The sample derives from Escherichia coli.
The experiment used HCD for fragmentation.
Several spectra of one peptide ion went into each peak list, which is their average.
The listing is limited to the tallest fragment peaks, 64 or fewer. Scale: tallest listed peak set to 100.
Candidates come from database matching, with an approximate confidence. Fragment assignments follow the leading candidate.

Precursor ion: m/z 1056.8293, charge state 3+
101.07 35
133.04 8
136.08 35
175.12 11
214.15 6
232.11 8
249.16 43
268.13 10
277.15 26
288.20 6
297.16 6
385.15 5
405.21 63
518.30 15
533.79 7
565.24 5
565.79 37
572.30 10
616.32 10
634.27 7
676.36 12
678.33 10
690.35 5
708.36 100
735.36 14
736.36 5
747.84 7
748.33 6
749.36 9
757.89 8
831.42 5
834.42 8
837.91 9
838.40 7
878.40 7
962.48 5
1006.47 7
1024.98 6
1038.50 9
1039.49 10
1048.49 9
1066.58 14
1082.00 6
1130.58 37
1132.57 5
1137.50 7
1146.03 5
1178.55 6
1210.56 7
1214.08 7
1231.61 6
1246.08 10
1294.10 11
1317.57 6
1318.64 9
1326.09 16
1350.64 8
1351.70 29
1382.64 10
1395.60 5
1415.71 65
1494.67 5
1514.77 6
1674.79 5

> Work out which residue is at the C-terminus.
Residue: arginine (R).

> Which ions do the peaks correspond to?
* 175.12 = y(1)
* 288.20 = y(2)
* 572.30 = y(4)
* 735.36 = y(5)
* 834.42 = y(6)
* 962.48 = y(7)
* 1130.58 = y(9)
* 565.79 = y(9)(2+)
* 1231.61 = y(10)
* 616.32 = y(10)(2+)
* 1318.64 = y(11)
* 1415.71 = y(12)
* 708.36 = y(12)(2+)
* 1514.77 = y(13)
* 757.89 = y(13)(2+)
* 1674.79 = y(14)
* 837.91 = y(14)(2+)
* 1024.98 = y(17)(2+)
* 1082.00 = y(18)(2+)
* 1146.03 = y(19)(2+)
* 1210.56 = y(20)(2+)
* 1246.08 = y(21)(2+)
* 1326.09 = y(22)(2+)
* 1382.64 = y(23)(2+)
* 277.15 = b(2)
* 405.21 = b(3)
* 518.30 = b(4)
* 678.33 = b(5)
* 749.36 = b(6)
* 878.40 = b(7)
* 1006.47 = b(8)
* 1395.60 = b(11)
* 1494.67 = b(12)
* 1066.58 = y(9)-CH4SO
* 533.79 = y(9)-CH4SO(2+)
* 1351.70 = y(12)-CH4SO
* 676.36 = y(12)-CH4SO(2+)
* 1137.50 = y(19)-NH3(2+)
* 1178.55 = y(20)-CH4SO(2+)
* 1214.08 = y(21)-CH4SO(2+)
* 1294.10 = y(22)-CH4SO(2+)
* 1317.57 = y(22)-NH3(2+)
* 1350.64 = y(23)-CH4SO(2+)
* 249.16 = a(2)
* 297.16 = internal PAQ
* 101.07 = imm Q
* 133.04 = imm C(cam)
* 136.08 = imm Y
* 736.36 = y(5) iso1

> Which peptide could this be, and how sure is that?
YLQLC(+57.02)AEQNM(+15.99)QVC(+57.02)VPSTPAQVYHM(+15.99)LR
Estimated confidence: 99%

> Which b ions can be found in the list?
b2, b3, b4, b5, b6, b7, b8, b11 and b12.

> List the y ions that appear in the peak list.
y1, y2, y4, y5, y6, y7, y9, y10, y11, y12, y13, y14, y17, y18, y19, y20, y21, y22 and y23.

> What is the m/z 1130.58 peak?
The identity of the m/z 1130.58 peak is y(9): the last 9 residues (PAQVYHMLR), charge 1+.

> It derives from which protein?
2-oxoglutarate dehydrogenase E1 component (sucA, P0AFG3), residues 737 to 762.